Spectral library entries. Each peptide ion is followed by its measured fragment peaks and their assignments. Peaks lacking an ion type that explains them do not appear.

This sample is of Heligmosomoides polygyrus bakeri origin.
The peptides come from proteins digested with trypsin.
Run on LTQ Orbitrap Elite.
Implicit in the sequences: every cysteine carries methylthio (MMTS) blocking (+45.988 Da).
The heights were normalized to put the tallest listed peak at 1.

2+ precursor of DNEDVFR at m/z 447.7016
> 102.054 0.03 (imm E)
> 120.080 0.04 (imm F)
> 175.118 0.40 (y1)
> 202.082 0.18 (a2)
> 213.051 0.24 (b2-NH3)
> 230.077 0.46 (b2)
> 305.159 0.11 (y2-NH3)
> 322.187 1.00 (y2)
> 342.093 0.26 (b3-NH3)
> 359.117 0.06 (b3)
> 421.250 0.93 (y3)
> 457.121 0.18 (b4-NH3)
> 474.151 0.05 (b4)
> 536.284 0.80 (y4)
> 647.316 0.14 (y5-H2O)
> 665.326 0.84 (y5)
> 762.343 0.10 (y6-NH3)
Posterior probability: 99%

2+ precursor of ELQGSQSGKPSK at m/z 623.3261
> 101.070 0.20 (imm Q)
> 147.112 0.11 (y1)
> 215.138 0.49 (a2)
> 225.123 0.15 (b2-H2O)
> 234.145 0.12 (y2)
> 243.134 0.15 (b2)
> 313.186 0.03 (y3-H2O)
> 331.197 0.61 (y3)
> 353.182 0.24 (b3-H2O)
> 371.193 0.10 (b3)
> 410.203 0.09 (b4-H2O)
> 438.234 0.06 (y9 2+)
> 493.256 0.27 (y10-H2O 2+)
> 493.751 0.40 (y10-NH3 2+)
> 497.235 0.06 (b5-H2O)
> 502.263 0.49 (y10 2+)
> 516.314 0.10 (y5)
> 558.805 0.19 (y11 2+)
> 603.346 0.24 (y6)
> 614.320 1.00 (parent-H2O 2+)
> 714.383 0.07 (y7-NH3)
> 731.407 0.12 (y7)
> 818.437 0.18 (y8)
> 857.442 0.06 (y9-H2O)
> 875.458 0.84 (y9)
> 986.491 0.15 (y10-NH3)
> 1003.516 0.31 (y10)
Posterior probability: 99%

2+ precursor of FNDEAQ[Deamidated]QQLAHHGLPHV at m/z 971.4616
> 120.080 0.07 (imm F)
> 207.124 0.06 (internal PH-CO)
> 235.119 0.23 (internal PH)
> 255.145 0.19 (y2)
> 262.119 0.08 (b2)
> 352.198 1.00 (y3)
> 377.149 0.12 (b3)
> 465.283 0.04 (y4)
> 506.189 0.09 (b4)
> 522.304 0.16 (y5)
> 577.227 0.06 (b5)
> 659.362 0.21 (y6)
> 683.355 0.05 (y12 2+)
> 706.268 0.06 (b6)
> 718.874 0.10 (y13 2+)
> 783.395 0.12 (y14 2+)
> 796.425 0.18 (y7)
> 840.909 0.13 (y15 2+)
> 867.459 0.21 (y8)
> 912.924 0.25 (b16 2+)
> 962.457 0.44 (parent-H2O 2+)
> 980.543 0.14 (y9)
> 1091.578 0.05 (y10-NH3)
> 1108.600 0.09 (y10)
> 1219.635 0.05 (y11-NH3)
> 1236.660 0.10 (y11)
> 1283.565 0.08 (b11)
> 1365.701 0.09 (y12)
> 1420.625 0.08 (b12)
> 1436.736 0.06 (y13)
> 1562.737 0.05 (a14)
> 1590.729 0.28 (b14)
Posterior probability: 99%

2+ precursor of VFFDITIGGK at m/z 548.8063
> 120.080 0.70 (imm F)
> 147.112 0.09 (y1)
> 204.134 0.03 (y2)
> 219.148 0.83 (a2)
> 247.143 0.32 (b2)
> 261.155 0.19 (y3)
> 374.240 0.12 (y4)
> 475.287 0.18 (y5)
> 703.399 0.38 (y7)
> 850.469 1.00 (y8)
Posterior probability: 99%